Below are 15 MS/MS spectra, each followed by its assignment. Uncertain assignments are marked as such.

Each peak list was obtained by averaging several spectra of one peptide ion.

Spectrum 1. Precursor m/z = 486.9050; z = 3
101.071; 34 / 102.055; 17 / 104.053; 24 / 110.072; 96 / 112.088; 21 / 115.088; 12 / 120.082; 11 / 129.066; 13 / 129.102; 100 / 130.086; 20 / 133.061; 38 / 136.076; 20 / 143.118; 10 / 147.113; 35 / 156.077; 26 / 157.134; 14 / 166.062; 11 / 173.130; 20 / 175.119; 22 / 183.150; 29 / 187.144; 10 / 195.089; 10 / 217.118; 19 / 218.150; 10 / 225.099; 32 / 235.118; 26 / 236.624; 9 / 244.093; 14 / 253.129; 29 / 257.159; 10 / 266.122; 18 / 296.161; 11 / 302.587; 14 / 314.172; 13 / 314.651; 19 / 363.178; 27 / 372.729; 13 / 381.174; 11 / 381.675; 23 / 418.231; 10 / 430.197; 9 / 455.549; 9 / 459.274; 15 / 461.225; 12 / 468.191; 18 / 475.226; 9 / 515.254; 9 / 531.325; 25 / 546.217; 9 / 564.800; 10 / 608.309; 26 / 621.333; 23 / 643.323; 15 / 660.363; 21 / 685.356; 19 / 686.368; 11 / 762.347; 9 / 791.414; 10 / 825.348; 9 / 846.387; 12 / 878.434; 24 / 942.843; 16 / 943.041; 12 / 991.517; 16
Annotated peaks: y1 +K at 147.113, y4 +ERV at 531.325, y5 +E at 660.363, y6 +M at 791.414, y7 +S at 878.434, y8 +L at 991.517, y9^2 +H at 564.800, y10^2 +S at 608.309, b2 +DQ at 244.093, b4 +SH at 468.191, y1-18 at 129.102, y1-17 at 130.086, y4-18^2 at 257.159, y5-17 at 643.323, immonium Q at 101.071, immonium E at 102.055, immonium M at 104.053, immonium H at 110.072, immonium R-17 at 112.088
Sequence: DQSHLSMEERVK (very strong)
Molecular formula: C59H99N19O22S | Source protein: Uridine kinase (udk, P0A8F4)

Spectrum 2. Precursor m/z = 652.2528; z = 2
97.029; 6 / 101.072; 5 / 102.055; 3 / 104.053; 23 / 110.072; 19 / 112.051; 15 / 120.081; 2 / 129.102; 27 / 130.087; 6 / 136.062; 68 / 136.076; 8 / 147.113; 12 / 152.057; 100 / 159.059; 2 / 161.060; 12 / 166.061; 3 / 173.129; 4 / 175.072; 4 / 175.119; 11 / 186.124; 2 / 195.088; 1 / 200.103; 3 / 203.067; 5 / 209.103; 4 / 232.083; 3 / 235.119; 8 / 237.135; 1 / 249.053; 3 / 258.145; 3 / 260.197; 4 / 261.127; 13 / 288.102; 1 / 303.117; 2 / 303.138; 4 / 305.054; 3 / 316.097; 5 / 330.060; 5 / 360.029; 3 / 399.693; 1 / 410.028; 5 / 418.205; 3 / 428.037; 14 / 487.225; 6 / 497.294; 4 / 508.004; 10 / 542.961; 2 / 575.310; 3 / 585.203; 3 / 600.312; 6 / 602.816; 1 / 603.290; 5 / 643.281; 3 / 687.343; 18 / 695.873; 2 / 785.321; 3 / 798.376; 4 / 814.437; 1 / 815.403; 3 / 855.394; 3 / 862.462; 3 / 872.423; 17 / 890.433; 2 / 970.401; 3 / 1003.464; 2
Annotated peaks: y1 +R at 175.119, y4 +GGE at 418.205, y5 +S[Phospho] at 585.203, y7 +SL at 785.321, y9 +GQ at 970.401, b2 +DS at 203.067, y5-98 at 487.225, y6-98 at 600.312, y7-98 at 687.343, y8-98 at 815.403, y9-98 at 872.423, y10-98 at 1003.464, b3-18 at 316.097, a2 at 175.072, immonium Q at 101.072, immonium E at 102.055, immonium M at 104.053
Sequence: DSMGQSLS[Phospho]GGER (very strong)
Molecular formula: C46H79N16O24PS | Source protein: Lipopolysaccharide export system ATP-binding protein LptB (lptB, P0A9V1)

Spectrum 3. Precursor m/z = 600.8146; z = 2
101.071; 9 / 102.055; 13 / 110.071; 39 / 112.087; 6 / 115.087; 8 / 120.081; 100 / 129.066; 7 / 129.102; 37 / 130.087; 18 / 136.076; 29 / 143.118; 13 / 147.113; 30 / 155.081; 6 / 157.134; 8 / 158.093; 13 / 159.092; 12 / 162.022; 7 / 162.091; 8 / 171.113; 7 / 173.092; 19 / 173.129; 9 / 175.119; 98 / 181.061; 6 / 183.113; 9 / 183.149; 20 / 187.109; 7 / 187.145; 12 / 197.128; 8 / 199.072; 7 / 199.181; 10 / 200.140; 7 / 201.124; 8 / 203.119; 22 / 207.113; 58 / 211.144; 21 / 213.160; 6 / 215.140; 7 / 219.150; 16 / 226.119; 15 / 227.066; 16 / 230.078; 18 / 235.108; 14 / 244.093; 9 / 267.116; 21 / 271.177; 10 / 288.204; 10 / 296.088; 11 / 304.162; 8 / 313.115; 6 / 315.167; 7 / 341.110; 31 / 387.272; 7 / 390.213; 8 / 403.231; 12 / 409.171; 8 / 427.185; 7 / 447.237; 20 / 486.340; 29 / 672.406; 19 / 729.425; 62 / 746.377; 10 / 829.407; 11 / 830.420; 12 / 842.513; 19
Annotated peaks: y1 +R at 175.119, y2 +L at 288.204, y3 +V at 387.272, y4 +V at 486.340, y6 +AD at 672.406, y7 +G at 729.425, y8 +L at 842.513, y1-17 at 158.093, y2-17 at 271.177, b2-18 at 227.066, b3-18 at 341.110, a1 at 102.055, internal-GAD at 244.093, immonium R-17 at 112.087
Sequence: EN[Deamidated]NLGADVVLR (weak); or ENN[Deamidated]LGADVVLR (weak)
Source protein: Valine--tRNA ligase (valS, P07118)

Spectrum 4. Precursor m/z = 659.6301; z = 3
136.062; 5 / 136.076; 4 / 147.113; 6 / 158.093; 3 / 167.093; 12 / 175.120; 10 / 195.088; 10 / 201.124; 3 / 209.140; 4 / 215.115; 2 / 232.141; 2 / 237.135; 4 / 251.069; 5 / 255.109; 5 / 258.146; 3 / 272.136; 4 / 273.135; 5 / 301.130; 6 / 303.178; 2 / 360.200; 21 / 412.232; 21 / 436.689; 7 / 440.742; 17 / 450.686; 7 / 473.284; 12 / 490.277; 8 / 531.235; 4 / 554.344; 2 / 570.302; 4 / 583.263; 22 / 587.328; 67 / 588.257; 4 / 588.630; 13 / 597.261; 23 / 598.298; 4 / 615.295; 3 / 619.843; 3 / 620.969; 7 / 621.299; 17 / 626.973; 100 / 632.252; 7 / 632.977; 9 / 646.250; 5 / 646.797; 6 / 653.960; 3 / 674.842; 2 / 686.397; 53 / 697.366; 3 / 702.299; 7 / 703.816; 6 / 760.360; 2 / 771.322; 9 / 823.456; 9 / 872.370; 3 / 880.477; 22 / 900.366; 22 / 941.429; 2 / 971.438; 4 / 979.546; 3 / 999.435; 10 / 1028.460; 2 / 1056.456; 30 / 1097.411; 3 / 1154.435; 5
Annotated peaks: y1 +R at 175.120, y2 +G at 232.141, y3 +A at 303.178, y4 +G at 360.200, y5 +L at 473.284, y6 +N at 587.328, y7 +V at 686.397, y8 +H at 823.456, y8^2 at 412.232, y9 +G at 880.477, y9^2 at 440.742, y10 +V at 979.546, y10^2 at 490.277, b2 +DR at 272.136, b4 +QM at 531.235, b5 +G at 588.257, b6 +N at 702.299, b9 +S[Phospho]EV at 1097.411, b10 +G at 1154.435, b11^2 +H at 646.250, y1-17 at 158.093, y2-17 at 215.115, y6-17 at 570.302, y14-98^2 at 674.842, b2-17 at 255.109, b7-98 at 771.322, b8-98 at 900.366, b8-98^2 at 450.686, b9-98 at 999.435, b10-98 at 1056.456, b11-98^2 at 597.261, b12-98^2 at 646.797, b13-98^2 at 703.816, b14-98^2 at 760.360, prec-98^3 at 626.973, prec-17^3 at 653.960, internal-GH-28 at 167.093, internal-GH at 195.088, internal-HV-28 at 209.140, internal-HV at 237.135
Sequence: DRQMGNS[Phospho]EVGHVNLGAGR (very strong)
Molecular formula: C75H126N29O30PS | Source protein: 2,3-bisphosphoglycerate-independent phosphoglycerate mutase (gpmI, P37689)

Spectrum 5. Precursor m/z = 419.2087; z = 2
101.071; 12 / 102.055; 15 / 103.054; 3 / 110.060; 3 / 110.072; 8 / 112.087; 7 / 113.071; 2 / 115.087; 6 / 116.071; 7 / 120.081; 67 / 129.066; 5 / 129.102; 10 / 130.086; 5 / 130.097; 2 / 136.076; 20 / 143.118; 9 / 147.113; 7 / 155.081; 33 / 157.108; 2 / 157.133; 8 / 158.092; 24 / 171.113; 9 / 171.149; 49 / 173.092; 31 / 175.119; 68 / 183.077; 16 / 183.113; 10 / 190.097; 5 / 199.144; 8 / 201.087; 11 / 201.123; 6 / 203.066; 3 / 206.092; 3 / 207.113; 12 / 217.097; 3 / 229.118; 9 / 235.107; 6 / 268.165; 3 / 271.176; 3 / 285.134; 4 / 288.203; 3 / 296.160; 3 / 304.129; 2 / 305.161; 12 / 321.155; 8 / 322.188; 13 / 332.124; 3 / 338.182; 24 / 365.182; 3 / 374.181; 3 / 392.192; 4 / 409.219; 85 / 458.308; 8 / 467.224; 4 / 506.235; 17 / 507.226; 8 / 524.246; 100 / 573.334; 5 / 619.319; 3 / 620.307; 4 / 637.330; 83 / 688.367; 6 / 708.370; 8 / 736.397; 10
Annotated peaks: y1 +R at 175.119, y2 +F at 322.188, y3 +S at 409.219, y4 +D at 524.246, y5 +L at 637.330, y6 +A at 708.370, b2 +EA at 201.087, y1-18 at 157.108, y1-17 at 158.092, y2-17 at 305.161, y3-17 at 392.192, y4-18 at 506.235, y5-18 at 619.319, y5-17 at 620.307, b2-18 at 183.077, b3-18 at 296.160, a1 at 102.055, a2 at 173.092, internal-LD-28 at 201.123, internal-DS at 203.066, internal-SF-28 at 207.113, internal-SF-18 at 217.097, internal-LD at 229.118, internal-SF at 235.107, immonium R-17 at 112.087, immonium F at 120.081
Sequence: EALDSFR (moderate); or EALDAYR (very weak)

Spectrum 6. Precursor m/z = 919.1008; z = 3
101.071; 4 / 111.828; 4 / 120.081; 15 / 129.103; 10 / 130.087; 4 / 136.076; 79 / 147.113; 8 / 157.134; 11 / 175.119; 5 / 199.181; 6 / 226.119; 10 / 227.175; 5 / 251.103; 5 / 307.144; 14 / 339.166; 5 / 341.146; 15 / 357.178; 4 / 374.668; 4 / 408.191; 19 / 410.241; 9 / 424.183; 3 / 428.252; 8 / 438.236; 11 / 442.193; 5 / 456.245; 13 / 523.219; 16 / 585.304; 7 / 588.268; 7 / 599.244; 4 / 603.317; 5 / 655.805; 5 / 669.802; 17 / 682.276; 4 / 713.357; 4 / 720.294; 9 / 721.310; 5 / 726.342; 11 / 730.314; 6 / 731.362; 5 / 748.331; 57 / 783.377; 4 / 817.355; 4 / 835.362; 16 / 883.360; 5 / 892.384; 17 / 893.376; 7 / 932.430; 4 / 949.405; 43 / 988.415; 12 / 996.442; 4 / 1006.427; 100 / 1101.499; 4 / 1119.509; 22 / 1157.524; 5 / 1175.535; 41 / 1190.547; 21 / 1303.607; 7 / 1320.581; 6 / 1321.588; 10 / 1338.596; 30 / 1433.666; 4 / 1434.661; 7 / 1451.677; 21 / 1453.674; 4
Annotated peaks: y1 +K at 147.113, y2 +C[Carbamidomethyl] at 307.144, y3 +T at 408.191, y4 +D at 523.219, y6 +PQ at 748.331, y6^2 at 374.668, y7 +S at 835.362, y8 +G at 892.384, y9 +G at 949.405, y10 +G at 1006.427, y11 +I at 1119.509, y12 +A at 1190.547, b4 at 357.178, b5 +V at 456.245, b6 +F at 603.317, y1-18 at 129.103, y1-17 at 130.087, y6-18 at 730.314, y7-18 at 817.355, y10-18 at 988.415, y11-18 at 1101.499, b4-18 at 339.166, b5-18 at 438.236, b6-18 at 585.304, b7-18 at 713.357, b14-18 at 1434.661, a5 at 428.252, internal-LI-28 at 199.181, internal-PQ at 226.119, internal-LI at 227.175, internal-PQD at 341.146, internal-PQDT at 442.193, immonium Q at 101.071, immonium F at 120.081, immonium Y at 136.076, y8 M+1 at 893.376
Sequence: EGLGVFQN[Deamidated]SGADYLIAIGGGSPQDTC[Carbamidomethyl]K (very strong)
Molecular formula: C118H183N31O43S | Source protein: Lactaldehyde reductase (fucO, P0A9S1)

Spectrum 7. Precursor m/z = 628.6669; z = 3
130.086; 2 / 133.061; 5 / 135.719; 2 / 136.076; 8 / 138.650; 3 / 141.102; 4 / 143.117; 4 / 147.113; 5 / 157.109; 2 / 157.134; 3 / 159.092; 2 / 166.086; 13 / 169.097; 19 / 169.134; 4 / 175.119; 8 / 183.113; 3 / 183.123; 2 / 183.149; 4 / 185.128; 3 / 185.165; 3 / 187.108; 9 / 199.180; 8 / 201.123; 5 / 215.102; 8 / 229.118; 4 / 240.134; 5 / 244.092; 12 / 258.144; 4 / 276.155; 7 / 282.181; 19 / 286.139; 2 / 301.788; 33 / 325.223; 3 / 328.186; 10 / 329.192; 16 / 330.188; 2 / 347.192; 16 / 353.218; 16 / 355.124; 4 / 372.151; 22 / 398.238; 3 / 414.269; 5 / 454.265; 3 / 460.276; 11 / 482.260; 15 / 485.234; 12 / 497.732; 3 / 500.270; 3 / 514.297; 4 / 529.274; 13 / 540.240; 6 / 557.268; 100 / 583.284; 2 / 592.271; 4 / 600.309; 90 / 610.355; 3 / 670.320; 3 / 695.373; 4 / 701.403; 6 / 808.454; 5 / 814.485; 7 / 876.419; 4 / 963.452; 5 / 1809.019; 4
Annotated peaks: y1 +F at 166.086, y5 at 592.271, y9 at 876.419, y10 +S at 963.452, b2 +DQ at 244.092, b3 +Q at 372.151, b4 +I at 485.234, b6 +PL at 695.373, b7 +L at 808.454, b3-17 at 355.124
Sequence: DQQIPLLISGGIGHSTTF (strong)
Molecular formula: C84H134N22O27 | Source protein: Protein YdcF (ydcF, P34209)

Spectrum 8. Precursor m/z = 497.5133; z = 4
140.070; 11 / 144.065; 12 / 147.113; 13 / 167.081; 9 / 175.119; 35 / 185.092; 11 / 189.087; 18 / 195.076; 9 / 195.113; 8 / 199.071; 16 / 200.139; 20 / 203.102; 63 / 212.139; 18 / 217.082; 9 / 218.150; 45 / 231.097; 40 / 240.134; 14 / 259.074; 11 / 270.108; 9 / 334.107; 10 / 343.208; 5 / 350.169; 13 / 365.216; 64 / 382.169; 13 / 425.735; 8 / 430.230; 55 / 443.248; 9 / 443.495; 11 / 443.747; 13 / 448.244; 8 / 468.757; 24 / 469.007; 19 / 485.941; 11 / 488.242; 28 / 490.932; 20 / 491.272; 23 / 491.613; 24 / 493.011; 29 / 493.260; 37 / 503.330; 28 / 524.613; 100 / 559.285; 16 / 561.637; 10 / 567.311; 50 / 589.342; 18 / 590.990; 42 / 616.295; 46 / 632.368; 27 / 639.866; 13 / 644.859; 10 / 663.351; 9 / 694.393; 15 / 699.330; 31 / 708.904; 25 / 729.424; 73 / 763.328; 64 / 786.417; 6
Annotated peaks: y1 +R at 175.119, y3 +PA at 343.208, y8^2 at 443.248, y12^3 at 448.244, y13^3 +Q at 490.932, y14^2 +T at 786.417, y14^3 at 524.613, y15^3 +K at 567.311, y15^4 at 425.735, y16^3 +A at 590.990, y16^4 at 443.495, y17^4 +T at 468.757, b2 +DT at 217.082, y12-17^2 at 663.351, b2-18 at 199.071, b3-18 at 270.108, a2 at 189.087, prec-18^4 at 493.011, prec-17^4 at 493.260, y16^4 M+1 at 443.747, y17^4 M+1 at 469.007, y13^3 M+1 at 491.272, y13^3 M+2 at 491.613
Sequence: DTAKTQTAERPSTTRPAR (strong)
Molecular formula: C80H139N29O30 | Source protein: Cell division protein DamX (damX, P11557)

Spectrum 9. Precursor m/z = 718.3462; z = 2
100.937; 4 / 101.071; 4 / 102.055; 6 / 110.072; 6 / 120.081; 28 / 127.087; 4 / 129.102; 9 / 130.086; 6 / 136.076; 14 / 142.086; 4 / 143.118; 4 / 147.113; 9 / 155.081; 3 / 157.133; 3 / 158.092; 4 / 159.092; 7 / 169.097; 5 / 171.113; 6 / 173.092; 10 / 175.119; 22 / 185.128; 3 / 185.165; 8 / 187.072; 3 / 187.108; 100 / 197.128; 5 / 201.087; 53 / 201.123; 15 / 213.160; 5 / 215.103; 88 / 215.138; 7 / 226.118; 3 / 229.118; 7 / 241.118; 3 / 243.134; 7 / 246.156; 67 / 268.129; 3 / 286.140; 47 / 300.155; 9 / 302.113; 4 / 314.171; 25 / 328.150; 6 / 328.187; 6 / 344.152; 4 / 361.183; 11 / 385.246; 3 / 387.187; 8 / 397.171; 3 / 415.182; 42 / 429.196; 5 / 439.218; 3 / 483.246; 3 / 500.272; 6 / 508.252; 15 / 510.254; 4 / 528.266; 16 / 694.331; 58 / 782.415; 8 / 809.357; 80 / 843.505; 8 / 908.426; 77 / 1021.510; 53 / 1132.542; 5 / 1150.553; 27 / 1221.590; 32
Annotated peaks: y1 +R at 175.119, y2 +A at 246.156, y3 +D at 361.183, y4 +F at 508.252, y5 +W at 694.331, y6 +D at 809.357, y7 +V at 908.426, y8 +L at 1021.510, y9 +E at 1150.553, y10 +A at 1221.590, b2 +DV at 215.103, b3 +A at 286.140, b4 +E at 415.182, b5 +L at 528.266, y1-17 at 158.092, y3-17 at 344.152, y9-18 at 1132.542, b3-18 at 268.129, b4-18 at 397.171, b5-18 at 510.254, a2 at 187.108, a4 at 387.187, a5 at 500.272, internal-VA-28 at 143.118, internal-VA at 171.113, internal-AE-28 at 173.092, internal-LV-28 at 185.165, internal-DA at 187.072, internal-AE at 201.087, internal-LV at 213.160, internal-EL-28 at 215.138, internal-EL at 243.134, internal-VAE at 300.155, internal-DW at 302.113, internal-AEL at 314.171, internal-LVD at 328.187, immonium E at 102.055, immonium F at 120.081, immonium W at 159.092
Sequence: DVAELVDWFDAR (very strong)
Molecular formula: C65H94N16O21 | Source protein: Luciferase-like monooxygenase (yhbW, P0ADV5)

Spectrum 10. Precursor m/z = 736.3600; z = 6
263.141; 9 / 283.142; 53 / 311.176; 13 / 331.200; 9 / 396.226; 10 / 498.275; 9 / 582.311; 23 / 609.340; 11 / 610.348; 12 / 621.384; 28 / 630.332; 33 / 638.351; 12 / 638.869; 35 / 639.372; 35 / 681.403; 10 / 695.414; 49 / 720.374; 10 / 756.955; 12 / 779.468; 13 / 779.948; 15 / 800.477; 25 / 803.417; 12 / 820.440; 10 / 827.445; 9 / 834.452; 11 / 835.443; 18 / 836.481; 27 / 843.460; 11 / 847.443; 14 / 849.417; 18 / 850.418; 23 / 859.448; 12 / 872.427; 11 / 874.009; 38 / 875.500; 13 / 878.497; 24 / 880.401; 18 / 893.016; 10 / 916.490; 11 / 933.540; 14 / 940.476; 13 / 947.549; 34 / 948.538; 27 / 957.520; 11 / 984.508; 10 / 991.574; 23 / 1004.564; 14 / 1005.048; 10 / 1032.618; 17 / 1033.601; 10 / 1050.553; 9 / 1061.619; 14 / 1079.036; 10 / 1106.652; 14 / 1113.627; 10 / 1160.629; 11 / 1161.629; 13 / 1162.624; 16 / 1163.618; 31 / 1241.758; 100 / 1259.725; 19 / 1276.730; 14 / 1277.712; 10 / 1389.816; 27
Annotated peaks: y6 at 878.497, y7 +L at 991.574, y15^2 at 940.476, y20^3 at 803.417, b16^2 at 880.401
Sequence: E[Glu->pyro-Glu]NSQEAHEAIRPSDVNVM[Oxidation]AESLKDMEADAQKLYQLIWR (weak); or E[Glu->pyro-Glu]NSQEAHEAIRPSDVNVMAESLKDM[Oxidation]EADAQKLYQLIWR (very weak)

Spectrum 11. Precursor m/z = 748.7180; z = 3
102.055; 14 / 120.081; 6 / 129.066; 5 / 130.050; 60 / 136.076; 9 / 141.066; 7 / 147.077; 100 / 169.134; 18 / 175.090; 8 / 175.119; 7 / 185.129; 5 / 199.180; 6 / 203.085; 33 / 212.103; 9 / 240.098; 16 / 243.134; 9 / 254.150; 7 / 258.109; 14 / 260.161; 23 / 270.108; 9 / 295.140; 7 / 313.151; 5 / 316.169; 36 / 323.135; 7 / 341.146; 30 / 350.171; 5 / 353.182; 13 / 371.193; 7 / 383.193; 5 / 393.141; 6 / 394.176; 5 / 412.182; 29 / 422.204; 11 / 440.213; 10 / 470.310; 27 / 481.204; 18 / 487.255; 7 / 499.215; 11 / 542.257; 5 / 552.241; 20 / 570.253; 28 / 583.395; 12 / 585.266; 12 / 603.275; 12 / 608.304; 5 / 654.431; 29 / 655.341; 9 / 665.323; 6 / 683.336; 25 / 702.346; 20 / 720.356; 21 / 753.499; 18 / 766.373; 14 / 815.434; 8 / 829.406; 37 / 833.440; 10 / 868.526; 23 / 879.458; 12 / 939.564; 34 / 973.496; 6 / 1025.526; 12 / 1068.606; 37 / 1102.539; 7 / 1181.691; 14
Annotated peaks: y1 +Q at 147.077, y2 +I at 260.161, y9 at 829.406, y11 +PV at 1025.526, b2 +EQ at 258.109, b3 +L at 371.193, b6 +SYV at 720.356, b7 +I at 833.440, y1-18 at 129.066, y1-17 at 130.050, y2-17 at 243.134, b2-18 at 240.098, b3-18 at 353.182, b4-18 at 440.213, b5-18 at 603.275, b6-18 at 702.346, b7-18 at 815.434, b9-18 at 973.496, b10-18 at 1102.539, a1 at 102.055, internal-PGG at 212.103, internal-VPG at 254.150, internal-PGGE at 341.146, internal-SYV at 350.171, internal-PGGEA at 412.182, internal-PGGEAS at 499.215, immonium Y at 136.076
Sequence: EQLSYVIGTEVPVPGGEASAIQ (strong)
Molecular formula: C99H158N24O35 | Source protein: D-tagatose-1,6-bisphosphate aldolase subunit GatZ (gatZ, P0C8J8)

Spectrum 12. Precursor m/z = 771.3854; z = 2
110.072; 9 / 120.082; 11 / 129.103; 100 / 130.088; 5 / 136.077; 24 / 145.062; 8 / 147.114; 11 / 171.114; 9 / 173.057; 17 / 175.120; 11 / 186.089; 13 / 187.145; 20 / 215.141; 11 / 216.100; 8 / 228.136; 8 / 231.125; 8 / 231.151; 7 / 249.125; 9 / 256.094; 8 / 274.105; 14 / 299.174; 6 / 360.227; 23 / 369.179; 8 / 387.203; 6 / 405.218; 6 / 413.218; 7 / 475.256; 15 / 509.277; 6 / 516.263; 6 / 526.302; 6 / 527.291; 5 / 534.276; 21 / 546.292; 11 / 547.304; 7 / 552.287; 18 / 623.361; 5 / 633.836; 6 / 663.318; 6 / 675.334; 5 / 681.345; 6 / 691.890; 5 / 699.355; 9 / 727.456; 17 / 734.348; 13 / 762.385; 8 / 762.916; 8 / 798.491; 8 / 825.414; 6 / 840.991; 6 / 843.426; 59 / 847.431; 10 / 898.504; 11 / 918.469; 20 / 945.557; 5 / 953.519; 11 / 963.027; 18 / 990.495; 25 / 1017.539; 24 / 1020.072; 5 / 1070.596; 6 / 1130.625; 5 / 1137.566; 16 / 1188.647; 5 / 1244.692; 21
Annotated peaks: y1 +K at 147.114, y4 +GGV at 360.227, y5 +N[Deamidated] at 475.256, y6 +A at 546.292, y7 +E at 675.334, y9 +PA at 843.426, y10 +F at 990.495, y11 +F at 1137.566, b3 +EFK at 405.218, b4 +F at 552.287, b5 +F at 699.355, y1-18 at 129.103, y1-17 at 130.088, y9-18 at 825.414, b3-18 at 387.203, b5-18 at 681.345, a2 at 249.125, prec-18^2 at 762.385, internal-PAEA at 369.179, immonium F at 120.082, y6 M+1 at 547.304
Sequence: EFKFFPAEAN[Deamidated]GGVK (very strong)
Molecular formula: C73H104N16O21 | Source protein: KHG/KDPG aldolase (eda, P0A955)

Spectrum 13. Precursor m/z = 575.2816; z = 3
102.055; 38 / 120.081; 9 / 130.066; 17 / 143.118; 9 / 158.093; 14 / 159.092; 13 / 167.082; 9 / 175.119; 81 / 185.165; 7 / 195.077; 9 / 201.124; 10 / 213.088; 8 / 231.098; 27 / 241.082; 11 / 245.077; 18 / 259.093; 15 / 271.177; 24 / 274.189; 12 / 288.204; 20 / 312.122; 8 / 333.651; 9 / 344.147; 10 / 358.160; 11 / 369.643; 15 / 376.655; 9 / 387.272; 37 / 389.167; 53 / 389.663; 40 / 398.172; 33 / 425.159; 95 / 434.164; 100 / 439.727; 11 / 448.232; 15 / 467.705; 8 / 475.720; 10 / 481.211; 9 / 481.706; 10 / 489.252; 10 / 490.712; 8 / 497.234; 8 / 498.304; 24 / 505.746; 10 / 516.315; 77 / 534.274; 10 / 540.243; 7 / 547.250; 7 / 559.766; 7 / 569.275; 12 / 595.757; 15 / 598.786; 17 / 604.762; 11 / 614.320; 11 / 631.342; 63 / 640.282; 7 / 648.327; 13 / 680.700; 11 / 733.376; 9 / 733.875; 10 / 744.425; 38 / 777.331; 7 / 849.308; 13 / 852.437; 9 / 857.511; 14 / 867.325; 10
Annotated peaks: y1 +R at 175.119, y2 +I at 288.204, y3 +V at 387.272, y4 +E at 516.315, y5 +D at 631.342, y6 +L at 744.425, y7 +I at 857.511, y8^2 +D[Cation:K] at 505.746, y9^2 +W at 598.786, y10^2 +V at 648.327, y12^2 +AV at 733.376, y12^3 at 489.252, b2 +EE at 259.093, b7 at 867.325, y1-17 at 158.093, y2-17 at 271.177, y4-18 at 498.304, y5-17 at 614.320, y8-17^2 at 497.234, b2-18 at 241.082, b3-18 at 312.122, a1 at 102.055, a2 at 231.098, prec-18^3 at 569.275, internal-DE at 245.077, internal-DEV at 344.147, internal-LDE at 358.160, immonium W at 159.092, y12^2 M+1 at 733.875
Sequence: EEAVVWDILDEVIR + a potassium ion in place of a proton (+37.956 Da) (site open) (very strong)
Source protein: DNA-directed RNA polymerase subunit beta' (rpoC, P0A8T7)

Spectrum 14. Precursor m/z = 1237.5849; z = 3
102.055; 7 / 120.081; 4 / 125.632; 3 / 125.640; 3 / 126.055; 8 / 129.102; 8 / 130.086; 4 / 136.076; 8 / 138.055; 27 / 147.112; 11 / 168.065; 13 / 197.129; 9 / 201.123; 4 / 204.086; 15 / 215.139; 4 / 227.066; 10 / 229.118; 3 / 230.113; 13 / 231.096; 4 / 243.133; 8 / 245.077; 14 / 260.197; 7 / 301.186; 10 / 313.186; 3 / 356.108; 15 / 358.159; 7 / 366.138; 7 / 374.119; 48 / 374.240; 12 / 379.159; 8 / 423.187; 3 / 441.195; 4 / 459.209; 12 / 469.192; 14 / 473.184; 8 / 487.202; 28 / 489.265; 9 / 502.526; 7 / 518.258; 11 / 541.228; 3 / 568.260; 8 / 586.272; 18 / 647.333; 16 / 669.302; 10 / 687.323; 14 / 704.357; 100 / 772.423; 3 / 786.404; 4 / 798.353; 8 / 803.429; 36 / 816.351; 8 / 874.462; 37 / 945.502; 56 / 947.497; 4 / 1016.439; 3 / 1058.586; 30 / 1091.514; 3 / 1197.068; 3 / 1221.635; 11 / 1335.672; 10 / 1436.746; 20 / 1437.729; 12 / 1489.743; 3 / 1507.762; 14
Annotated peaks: y1 +K at 147.112, y2 +L at 260.197, y3 +N at 374.240, y4 +D at 489.265, y6 +GT at 647.333, y7 +G at 704.357, y8 +V at 803.429, y9 +A at 874.462, y10 +A at 945.502, y11 +I at 1058.586, y12 +Y at 1221.635, y13 +N at 1335.672, y14 +T at 1436.746, y15 +A at 1507.762, b2 +ED at 245.077, b3 +E at 374.119, b4 +I at 487.202, b5 +V at 586.272, b6 +T at 687.323, b7 +E at 816.351, b9 +EA at 1016.439, y1-18 at 129.102, y1-17 at 130.086, y8-17 at 786.404, y15-18 at 1489.743, b2-18 at 227.066, b3-18 at 356.108, b4-18 at 469.192, b5-18 at 568.260, b6-18 at 669.302, b7-18 at 798.353, a1 at 102.055, a4 at 459.209, internal-LT-18 at 197.129, internal-VT at 201.123, internal-LT at 215.139, internal-TQ at 230.113, internal-TE at 231.096, internal-EI at 243.133, internal-QLA at 313.186, internal-DEI at 358.159, internal-TNY at 379.159, immonium Y at 136.076, y14 M+1 at 1437.729
Sequence: EDEIVTEEANSN[Deamidated]TEEGLTQLATNYIAAVGGTDNLK (weak); or EDEIVTEEAN[Deamidated]SNTEEGLTQLATNYIAAVGGTDNLK (weak)
Source protein: PTS system N-acetylglucosamine-specific EIICBA component (nagE, P09323)

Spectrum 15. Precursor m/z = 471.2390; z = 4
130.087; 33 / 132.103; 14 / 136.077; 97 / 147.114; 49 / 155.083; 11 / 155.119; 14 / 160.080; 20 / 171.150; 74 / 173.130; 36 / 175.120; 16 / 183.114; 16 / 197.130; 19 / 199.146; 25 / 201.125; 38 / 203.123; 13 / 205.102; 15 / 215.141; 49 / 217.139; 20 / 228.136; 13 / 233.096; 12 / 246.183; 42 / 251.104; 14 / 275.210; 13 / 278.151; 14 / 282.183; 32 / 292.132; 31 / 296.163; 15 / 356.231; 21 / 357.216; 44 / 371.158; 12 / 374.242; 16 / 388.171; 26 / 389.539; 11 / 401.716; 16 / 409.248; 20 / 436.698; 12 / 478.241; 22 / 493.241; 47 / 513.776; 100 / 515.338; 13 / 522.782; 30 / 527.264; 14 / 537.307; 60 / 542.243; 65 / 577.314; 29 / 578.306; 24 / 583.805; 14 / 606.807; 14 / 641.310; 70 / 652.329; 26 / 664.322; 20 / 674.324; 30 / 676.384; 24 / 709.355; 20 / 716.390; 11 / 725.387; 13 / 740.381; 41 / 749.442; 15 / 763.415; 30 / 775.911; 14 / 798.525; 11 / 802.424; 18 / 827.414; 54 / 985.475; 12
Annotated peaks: y1 +K at 147.114, y2 +V at 246.183, y3 +Q at 374.242, y4 +Y at 537.307, y5 +D at 652.329, y6 +G at 709.355, b9^2 at 522.782, y1-17 at 130.087, y3-18 at 356.231, y3-17 at 357.216, y12-17^2 at 674.324, b9-18^2 at 513.776, b11-18^2 at 606.807, b12-18^2 at 664.322, a2 at 215.141, internal-PGTD at 371.158, immonium Y at 136.077
Sequence: EIKFRPGTDEGDYQVK (strong)
Molecular formula: C83H128N22O28 | Source protein: Translation initiation factor IF-3 (infC, P0A707)

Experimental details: The sample was sourced from Escherichia coli. Fragmentation by HCD.